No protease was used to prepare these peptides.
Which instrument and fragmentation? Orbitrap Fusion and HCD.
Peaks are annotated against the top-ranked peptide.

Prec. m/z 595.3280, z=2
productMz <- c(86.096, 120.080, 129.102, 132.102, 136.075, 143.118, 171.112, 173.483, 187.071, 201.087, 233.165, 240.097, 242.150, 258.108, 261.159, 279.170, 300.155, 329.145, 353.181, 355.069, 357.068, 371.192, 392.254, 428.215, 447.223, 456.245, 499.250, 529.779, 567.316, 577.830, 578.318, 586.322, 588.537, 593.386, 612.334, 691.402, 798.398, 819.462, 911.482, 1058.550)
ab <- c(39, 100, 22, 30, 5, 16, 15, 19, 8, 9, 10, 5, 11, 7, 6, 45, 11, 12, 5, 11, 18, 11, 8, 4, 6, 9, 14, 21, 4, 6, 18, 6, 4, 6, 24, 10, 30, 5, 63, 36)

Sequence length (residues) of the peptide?
It contains 11 residues.

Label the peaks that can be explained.
132.10 y1 +I
279.17 y2 +F
392.25 y3 +L
578.32 y5 +GE
691.40 y6 +I
819.46 y7 +Q
171.11 b2 +AV
242.15 b3 +A
371.19 b4 +E
499.25 b5 +Q
612.33 b6 +I
798.40 b8 +GE
911.48 b9 +L
1058.55 b10 +F
261.16 y2-H2O
353.18 b4-H2O
143.12 a2
586.32 parent-H2O^2
187.07 internal-GE
201.09 internal-AE
240.10 internal-EQ-H2O
258.11 internal-EQ
300.16 internal-VAE
329.15 internal-AEQ
428.22 internal-VAEQ
447.22 internal-GELF
86.10 imm. L/I
120.08 imm. F

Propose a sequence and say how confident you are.
AVAEQIGELFI
Estimated probability: 99%
Alternatives: none close